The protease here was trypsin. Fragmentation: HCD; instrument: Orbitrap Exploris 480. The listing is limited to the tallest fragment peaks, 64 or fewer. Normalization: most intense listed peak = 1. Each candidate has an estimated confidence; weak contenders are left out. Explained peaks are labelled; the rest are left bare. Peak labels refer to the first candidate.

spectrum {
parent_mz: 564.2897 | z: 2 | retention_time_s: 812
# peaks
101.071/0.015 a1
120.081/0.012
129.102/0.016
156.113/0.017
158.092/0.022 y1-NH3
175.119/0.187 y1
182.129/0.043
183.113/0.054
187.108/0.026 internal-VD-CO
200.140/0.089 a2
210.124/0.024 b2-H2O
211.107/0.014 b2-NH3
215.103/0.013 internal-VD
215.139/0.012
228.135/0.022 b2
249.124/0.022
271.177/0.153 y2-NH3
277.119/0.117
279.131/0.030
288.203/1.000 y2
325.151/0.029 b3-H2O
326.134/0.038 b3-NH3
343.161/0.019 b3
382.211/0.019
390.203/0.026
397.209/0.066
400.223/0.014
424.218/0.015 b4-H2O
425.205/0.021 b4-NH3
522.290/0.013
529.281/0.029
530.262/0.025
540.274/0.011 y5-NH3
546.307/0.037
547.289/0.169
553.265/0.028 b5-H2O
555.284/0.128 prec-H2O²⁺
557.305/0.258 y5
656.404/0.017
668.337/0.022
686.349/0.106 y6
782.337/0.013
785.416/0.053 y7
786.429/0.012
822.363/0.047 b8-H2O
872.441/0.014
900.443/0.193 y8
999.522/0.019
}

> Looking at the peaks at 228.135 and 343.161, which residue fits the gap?
The residue mass of aspartate (D) is 115.027, which matches the gap of 115.026.

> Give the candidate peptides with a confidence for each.
QVDVEPGDIR
P(correct): 0.99